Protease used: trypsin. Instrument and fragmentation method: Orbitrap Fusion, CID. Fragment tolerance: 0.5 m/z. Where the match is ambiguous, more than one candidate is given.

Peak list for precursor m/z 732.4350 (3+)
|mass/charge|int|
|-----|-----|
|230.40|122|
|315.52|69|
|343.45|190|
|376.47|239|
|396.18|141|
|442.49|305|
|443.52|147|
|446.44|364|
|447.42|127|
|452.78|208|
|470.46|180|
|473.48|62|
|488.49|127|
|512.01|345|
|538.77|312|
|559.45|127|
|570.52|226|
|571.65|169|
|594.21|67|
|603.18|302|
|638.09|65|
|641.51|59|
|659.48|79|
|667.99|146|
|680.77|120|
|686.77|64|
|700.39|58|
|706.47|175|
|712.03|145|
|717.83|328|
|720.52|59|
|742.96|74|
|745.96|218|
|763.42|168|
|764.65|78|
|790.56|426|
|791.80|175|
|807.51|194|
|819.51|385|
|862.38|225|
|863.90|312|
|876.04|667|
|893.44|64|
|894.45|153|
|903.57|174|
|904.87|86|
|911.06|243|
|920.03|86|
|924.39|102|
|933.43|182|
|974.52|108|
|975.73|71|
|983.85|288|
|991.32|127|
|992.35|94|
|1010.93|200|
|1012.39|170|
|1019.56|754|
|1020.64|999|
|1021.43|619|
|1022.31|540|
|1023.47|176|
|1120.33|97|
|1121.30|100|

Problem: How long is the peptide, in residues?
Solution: Residue count: 14.

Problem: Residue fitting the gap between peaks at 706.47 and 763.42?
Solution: A difference of 56.95 is observed; it matches glycine (G), residue mass 57.02.

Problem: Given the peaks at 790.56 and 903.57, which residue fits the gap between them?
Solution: Measured gap 113.01 versus residue mass 113.08: a match to leucine or isoleucine (L/I).

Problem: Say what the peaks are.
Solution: y3 (790.56); b2 (446.44); y6(2+) (538.77); y7(2+) (603.18); y1 (376.47); b6 (862.38); y13(2+) (933.43); b4 (706.47); y4 (903.57); b5 (763.42); b2 iso1 (447.42); b3 (559.45); y5 (974.52); b10-H2O(2+) (638.09)

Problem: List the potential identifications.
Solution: (tmt)-TDIFGVEETAIGK(tmt)K(tmt) [confident]

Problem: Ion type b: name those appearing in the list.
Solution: b2, b3, b4, b5 and b6.

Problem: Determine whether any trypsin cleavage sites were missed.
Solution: 1: after K13.

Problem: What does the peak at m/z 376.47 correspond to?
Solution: The peak at m/z 376.47 belongs to y1, i.e. the last residue (K), charge 1+.

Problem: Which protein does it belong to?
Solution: Splicing factor 3A subunit 1 (SF3A1, Q15459), residues 474 to 487.